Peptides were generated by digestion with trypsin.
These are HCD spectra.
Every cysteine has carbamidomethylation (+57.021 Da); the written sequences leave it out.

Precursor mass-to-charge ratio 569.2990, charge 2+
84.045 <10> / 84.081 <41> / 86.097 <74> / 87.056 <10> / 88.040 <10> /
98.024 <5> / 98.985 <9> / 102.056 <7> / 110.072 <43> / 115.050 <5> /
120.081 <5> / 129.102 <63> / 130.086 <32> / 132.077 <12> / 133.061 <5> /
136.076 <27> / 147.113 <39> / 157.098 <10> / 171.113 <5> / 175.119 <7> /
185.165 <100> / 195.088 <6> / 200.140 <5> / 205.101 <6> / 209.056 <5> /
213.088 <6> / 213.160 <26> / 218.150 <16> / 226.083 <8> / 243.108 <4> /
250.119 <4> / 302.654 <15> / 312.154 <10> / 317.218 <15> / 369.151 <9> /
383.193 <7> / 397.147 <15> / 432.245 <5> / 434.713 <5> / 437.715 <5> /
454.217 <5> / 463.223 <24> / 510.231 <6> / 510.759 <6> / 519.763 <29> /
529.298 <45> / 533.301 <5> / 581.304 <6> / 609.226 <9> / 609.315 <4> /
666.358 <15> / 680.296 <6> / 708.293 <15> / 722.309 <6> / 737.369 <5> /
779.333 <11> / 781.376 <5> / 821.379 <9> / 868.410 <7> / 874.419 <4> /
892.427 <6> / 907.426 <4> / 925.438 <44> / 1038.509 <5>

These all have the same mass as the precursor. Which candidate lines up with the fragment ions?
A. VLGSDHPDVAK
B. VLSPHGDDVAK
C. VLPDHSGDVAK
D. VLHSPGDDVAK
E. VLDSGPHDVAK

Option A. Matched b and y ions: 13 for A, 11 for B, 10 for C, 11 for D and 11 for E.

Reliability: 0.99
Peak labels:
K-NH3 immonium	84.081
L/I immonium	86.097
D immonium	88.040
H immonium	110.072
y1-H2O	129.102
y1-NH3	130.086
y1	147.113
internal LG	171.113
a2	185.165
y2-H2O	200.140
internal PD	213.088
b2	213.160
y2	218.150
internal PDV	312.154
y3	317.218
internal PDVA	383.193
internal GSDH	397.147
y4	432.245
y8²⁺	434.713
y9-H2O²⁺	454.217
y9²⁺	463.223
y10-H2O²⁺	510.759
y10²⁺	519.763
y5	529.298
y6	666.358
b8	821.379
y8	868.410
y9-H2O	907.426
y9	925.438